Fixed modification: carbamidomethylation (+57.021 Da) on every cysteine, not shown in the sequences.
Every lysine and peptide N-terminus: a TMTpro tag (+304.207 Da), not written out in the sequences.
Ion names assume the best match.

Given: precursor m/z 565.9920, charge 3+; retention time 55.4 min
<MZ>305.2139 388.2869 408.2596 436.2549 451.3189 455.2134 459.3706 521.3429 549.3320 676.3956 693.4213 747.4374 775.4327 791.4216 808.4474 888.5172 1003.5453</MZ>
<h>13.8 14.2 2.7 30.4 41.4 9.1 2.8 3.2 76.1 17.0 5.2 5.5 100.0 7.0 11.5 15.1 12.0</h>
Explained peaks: y1 (451.3189); y3 (693.4213); y4 (808.4474); b1 (436.2549); b4 (775.4327); b5 (888.5172); b6 (1003.5453); y3-NH3 (676.3956); y4-NH3 (791.4216); a1 (408.2596); a2 (521.3429); a4 (747.4374); internal-PEID (455.2134); tag ion (305.2139)
Matches:
1. MLPEIDQNK: secure
Chemical formula: C62[13C]14H128N14[15N]4O22S; Theoretical neutral mass: 1694.9522 Da; Precursor error: +1.1 ppm; Backbone bonds with an ion: 5 of 8; From protein: Eukaryotic translation initiation factor 4 gamma 2 (EIF4G2, P78344); Position in protein: 704-712; Order taken from the database: L2-E4, Q7-N8

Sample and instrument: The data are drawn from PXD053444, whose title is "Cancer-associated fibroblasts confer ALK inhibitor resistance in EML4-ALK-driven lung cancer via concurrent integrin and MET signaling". The biological source of the sample is Homo sapiens. Sample details: run type: fraction series; extract: whole proteome (no phospho-enrichment); tmt channels: vehicle (DMSO) or ALK inhibitor (AL1), monoculture or coculture with fibroblasts, 4 replicates each; fraction: 16. Protease for the digest: trypsin. MS used: Q Exactive.